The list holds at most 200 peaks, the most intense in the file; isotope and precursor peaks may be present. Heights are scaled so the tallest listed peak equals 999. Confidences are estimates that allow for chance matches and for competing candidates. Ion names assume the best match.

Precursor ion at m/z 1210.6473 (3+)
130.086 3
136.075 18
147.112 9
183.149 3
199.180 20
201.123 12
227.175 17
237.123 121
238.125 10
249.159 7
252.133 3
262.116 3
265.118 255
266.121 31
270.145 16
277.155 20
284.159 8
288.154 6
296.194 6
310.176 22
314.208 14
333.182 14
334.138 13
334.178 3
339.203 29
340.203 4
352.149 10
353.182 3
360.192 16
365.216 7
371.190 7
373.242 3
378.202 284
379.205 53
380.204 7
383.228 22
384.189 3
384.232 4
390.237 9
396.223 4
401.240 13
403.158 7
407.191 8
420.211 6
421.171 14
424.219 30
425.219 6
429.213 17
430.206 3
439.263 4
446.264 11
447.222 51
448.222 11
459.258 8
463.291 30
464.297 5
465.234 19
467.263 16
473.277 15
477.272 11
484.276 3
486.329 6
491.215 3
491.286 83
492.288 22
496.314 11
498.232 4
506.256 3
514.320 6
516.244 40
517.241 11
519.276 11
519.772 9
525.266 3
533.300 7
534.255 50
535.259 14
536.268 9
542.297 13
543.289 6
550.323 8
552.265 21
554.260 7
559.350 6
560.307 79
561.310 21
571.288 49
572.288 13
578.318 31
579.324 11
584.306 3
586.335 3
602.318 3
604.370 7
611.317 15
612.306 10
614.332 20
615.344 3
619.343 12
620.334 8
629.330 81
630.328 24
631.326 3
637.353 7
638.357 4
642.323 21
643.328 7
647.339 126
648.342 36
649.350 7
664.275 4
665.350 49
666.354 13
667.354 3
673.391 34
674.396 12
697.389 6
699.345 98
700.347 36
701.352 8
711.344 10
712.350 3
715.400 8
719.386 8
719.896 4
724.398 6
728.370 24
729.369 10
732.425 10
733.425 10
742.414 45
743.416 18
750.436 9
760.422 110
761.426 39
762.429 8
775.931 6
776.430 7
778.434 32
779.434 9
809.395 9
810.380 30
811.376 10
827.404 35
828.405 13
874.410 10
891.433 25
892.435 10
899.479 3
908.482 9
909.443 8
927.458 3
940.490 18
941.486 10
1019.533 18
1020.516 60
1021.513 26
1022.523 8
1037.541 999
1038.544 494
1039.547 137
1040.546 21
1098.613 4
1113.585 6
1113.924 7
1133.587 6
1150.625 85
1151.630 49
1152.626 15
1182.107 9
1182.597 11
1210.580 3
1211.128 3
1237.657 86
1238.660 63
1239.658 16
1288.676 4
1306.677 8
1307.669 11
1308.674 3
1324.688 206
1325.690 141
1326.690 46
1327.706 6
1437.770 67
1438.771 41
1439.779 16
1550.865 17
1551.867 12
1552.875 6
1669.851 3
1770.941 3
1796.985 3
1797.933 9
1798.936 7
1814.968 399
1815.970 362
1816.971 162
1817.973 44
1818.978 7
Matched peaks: y1 = 147.112 | y2 = 310.176 | y3 = 424.219 | y4 = 571.288 | y5 = 642.323 | y6 = 699.345 | y7 = 827.404 | y8 = 940.490 | y9 = 1037.541 | y9 2+ = 519.276 | y10 = 1150.625 | y11 = 1237.657 | y12 = 1324.688 | y13 = 1437.770 | y13 2+ = 719.386 | y14 = 1550.865 | y14 2+ = 775.931 | y16 = 1814.968 | b16 2+ = 908.482 | y1-NH3 = 130.086 | y3-NH3 = 407.191 | y4-NH3 = 554.260 | y7-NH3 = 810.380 | y9-NH3 = 1020.516 | y12-H2O = 1306.677 | y12-NH3 = 1307.669 | y31-H2O 2+ = 1770.941 | b15-H2O = 1669.851 | b16-H2O 2+ = 899.479 | int. LI-CO = 199.180 | int. IS = 201.123 | int. LI = 227.175 | int. TY-CO = 237.123 | int. YL-CO = 249.159 | int. FN = 262.116 | int. TY = 265.118 | int. ISS-H2O = 270.145 | int. YL = 277.155 | int. ISS = 288.154 | int. LIS-H2O = 296.194 | int. LIS = 314.208 | int. PLQ = 339.203 | int. TYL-H2O = 360.192 | int. TYL = 378.202 | int. YLI = 390.237 | int. PLQG = 396.223 | int. LISS = 401.240 | int. PLQGA = 467.263 | int. YLIS = 477.272 | int. TYLI = 491.286 | int. PLQGAF = 614.332 | Y immonium = 136.075 | int. TY-CO isotope = 238.125 | int. TY isotope = 266.121 | int. PLQ isotope = 340.203 | int. TYL isotope = 379.205 | y3 isotope = 425.219 | int. TYLI isotope = 492.288 | y4 isotope = 572.288 | y5 isotope = 643.328 | y6 isotope = 700.347 | y6 2nd isotope = 701.352 | y14 2+ isotope = 776.430 | y7 isotope = 828.405 | y8 isotope = 941.486 | y9-NH3 isotope = 1021.513 | y9-NH3 2nd isotope = 1022.523 | y9 isotope = 1038.544 | y9 2nd isotope = 1039.547 | y9 3rd isotope = 1040.546 | y10 isotope = 1151.630 | y10 2nd isotope = 1152.626 | y11 isotope = 1238.660 | y11 2nd isotope = 1239.658 | y12-NH3 isotope = 1308.674 | y12 isotope = 1325.690 | y12 2nd isotope = 1326.690 | y13 isotope = 1438.771 | y13 2nd isotope = 1439.779 | y14 isotope = 1551.867 | y14 2nd isotope = 1552.875 | y16 isotope = 1815.970 | y16 2nd isotope = 1816.971 | y16 3rd isotope = 1817.973
Candidates: {"AVLAVQTELKEC[Carbamidomethyl]M[Oxidation]VVKTYLISSIPLQGAFNYK": "90%"}
Calculated mass: 3628.9249 Da
Precursor error: -1.3 ppm
Taxon: Homo sapiens
Order taken from the database: A1-K16, T17-Y18

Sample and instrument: This sample is of Homo sapiens origin. Fragmentation mode: HCD.